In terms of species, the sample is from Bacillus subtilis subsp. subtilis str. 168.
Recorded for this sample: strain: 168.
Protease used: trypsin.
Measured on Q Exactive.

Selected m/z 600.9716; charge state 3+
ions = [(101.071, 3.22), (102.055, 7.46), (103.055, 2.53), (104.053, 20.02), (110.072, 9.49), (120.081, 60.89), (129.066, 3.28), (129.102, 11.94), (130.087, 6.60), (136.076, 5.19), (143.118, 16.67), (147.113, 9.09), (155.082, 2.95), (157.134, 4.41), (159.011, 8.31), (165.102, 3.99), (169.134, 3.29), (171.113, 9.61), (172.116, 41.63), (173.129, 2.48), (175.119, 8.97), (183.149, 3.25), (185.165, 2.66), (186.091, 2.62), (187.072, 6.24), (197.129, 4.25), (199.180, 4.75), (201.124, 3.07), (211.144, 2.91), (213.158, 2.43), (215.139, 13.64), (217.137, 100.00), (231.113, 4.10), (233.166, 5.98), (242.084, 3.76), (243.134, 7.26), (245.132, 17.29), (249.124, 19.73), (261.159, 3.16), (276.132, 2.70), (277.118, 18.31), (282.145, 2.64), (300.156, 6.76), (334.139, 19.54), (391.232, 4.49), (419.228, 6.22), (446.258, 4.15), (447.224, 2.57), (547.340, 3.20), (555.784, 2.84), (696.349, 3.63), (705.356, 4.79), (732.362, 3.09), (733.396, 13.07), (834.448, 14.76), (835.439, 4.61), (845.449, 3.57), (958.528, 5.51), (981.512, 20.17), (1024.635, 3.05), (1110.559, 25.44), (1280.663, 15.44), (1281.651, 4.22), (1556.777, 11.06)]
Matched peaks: y1 147.113; y3 391.232; y4 547.340; y6 733.396; y7 834.448; y8 981.512; y9 1110.559; y9++ 555.784; y11 1280.663; y12++ 705.356; y13 1556.777; y14++ 835.439; b2 245.132; y1-H2O 129.102; y1-NH3 130.087; y12-H2O++ 696.349; a2 217.137; int. GI-CO 143.118; int. GI 171.113; int. Q[Deamidated]G 187.072; int. IE-CO 215.139; int. FT-H2O 231.113; int. IF-CO 233.166; int. IE 243.134; int. FT 249.124; int. IF 261.159; int. FQ[Deamidated] 277.118; int. Q[Deamidated]GI 300.156; int. FQ[Deamidated]G 334.139; int. IFQ[Deamidated]G 447.224; E immonium 102.055; M immonium 104.053; F immonium 120.081
Best match: MIFQ[Deamidated]GIEFTGERPFK
Confidence: very likely
Modifications: deamidation on Q4; Mass error: +0.7 ppm; Matched intensity: 75%; Protein match: Valine--tRNA ligase (valS, Q05873); Taxon: Bacillus subtilis; Measured neutral mass: 1799.893 Da; Order not shown by the fragments: G5-I6, G10-E11, P13-F14